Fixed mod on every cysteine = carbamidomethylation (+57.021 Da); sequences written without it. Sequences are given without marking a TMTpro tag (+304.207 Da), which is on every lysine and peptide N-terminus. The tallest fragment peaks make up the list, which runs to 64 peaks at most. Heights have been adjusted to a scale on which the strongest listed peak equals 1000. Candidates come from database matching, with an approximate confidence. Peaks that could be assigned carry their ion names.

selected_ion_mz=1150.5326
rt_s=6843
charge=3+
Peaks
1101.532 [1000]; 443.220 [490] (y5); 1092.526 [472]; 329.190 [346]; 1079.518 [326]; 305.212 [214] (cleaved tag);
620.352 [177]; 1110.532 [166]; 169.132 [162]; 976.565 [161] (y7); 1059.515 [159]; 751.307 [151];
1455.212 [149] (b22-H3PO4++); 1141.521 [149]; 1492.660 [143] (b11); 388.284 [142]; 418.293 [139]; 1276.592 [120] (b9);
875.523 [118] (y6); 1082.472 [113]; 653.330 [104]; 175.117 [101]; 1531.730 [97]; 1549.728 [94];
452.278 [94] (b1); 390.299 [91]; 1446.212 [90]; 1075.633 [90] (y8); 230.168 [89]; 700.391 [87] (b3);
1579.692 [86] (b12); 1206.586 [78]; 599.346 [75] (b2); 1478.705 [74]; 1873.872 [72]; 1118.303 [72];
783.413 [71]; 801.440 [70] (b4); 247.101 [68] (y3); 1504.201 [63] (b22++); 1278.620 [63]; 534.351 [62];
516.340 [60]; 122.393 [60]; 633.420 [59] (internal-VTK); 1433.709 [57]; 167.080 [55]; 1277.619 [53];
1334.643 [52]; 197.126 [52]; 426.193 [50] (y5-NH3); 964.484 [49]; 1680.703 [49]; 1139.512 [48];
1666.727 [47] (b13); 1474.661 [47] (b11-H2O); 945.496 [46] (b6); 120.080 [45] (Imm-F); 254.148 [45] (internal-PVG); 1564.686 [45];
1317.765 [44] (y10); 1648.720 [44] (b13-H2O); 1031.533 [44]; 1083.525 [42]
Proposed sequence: FFTTGSDSESESSLS[+79.9663]GEELVTKPVGGN (prob. 75%) / FFTTGSDSESESS[+79.9663]LSGEELVTKPVGGN (prob. 15%)
The site of the modification is ambiguous.
Precursor neutral mass: 3448.576 Da

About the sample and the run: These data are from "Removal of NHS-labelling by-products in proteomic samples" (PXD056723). The study covers Homo sapiens and Bos taurus. The sample: strain: Expi293; material: cell line tryptic peptides; treatment: pooled quench conditions; extract: phosphopeptide enriched (Zr IMAC); pooled channels: Tris, hydroxylamine, methylamine quench. Proteins were subjected to digestion with trypsin. Fragment spectra were generated by HCD and measured on Orbitrap Ascend.